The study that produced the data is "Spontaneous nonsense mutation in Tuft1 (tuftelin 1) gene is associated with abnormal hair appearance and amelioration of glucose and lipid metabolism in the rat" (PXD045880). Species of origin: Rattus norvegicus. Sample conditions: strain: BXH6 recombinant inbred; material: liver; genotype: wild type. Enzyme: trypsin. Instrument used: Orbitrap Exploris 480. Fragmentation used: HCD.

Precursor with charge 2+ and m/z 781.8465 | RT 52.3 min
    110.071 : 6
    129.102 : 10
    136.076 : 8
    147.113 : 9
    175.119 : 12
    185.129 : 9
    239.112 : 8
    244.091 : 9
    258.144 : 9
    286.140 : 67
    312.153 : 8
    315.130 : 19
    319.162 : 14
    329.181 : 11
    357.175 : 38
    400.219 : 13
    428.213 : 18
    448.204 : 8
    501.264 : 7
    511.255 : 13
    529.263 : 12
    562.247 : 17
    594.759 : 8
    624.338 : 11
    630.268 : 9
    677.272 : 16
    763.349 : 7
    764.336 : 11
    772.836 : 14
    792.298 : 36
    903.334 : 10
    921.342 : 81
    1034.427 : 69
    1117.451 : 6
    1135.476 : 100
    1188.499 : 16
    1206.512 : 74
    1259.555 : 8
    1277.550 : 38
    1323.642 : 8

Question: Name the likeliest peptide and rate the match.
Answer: GDIAATLEDDNEGDK
Posterior probability: 99%
Lower-ranked matches: none

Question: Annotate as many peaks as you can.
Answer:
ion	m/z
y1-H2O	129.102
y1	147.113
internal IA	185.129
internal NE	244.091
a3	258.144
b3	286.140
y3	319.162
a4	329.181
b4	357.175
a5	400.219
b5	428.213
y4	448.204
a6	501.264
b6-H2O	511.255
b6	529.263
y5	562.247
y11-H2O++	594.759
b7-H2O	624.338
y12-H2O++	630.268
y6	677.272
precursor-H2O++	772.836
y7	792.298
y8-H2O	903.334
y8	921.342
y9	1034.427
y10	1135.476
y11-H2O	1188.499
y11	1206.512
y12	1277.550

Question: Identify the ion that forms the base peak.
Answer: What appears at m/z 1135.476 is y10, namely the last 10 residues (TLEDDNEGDK), charge 1+.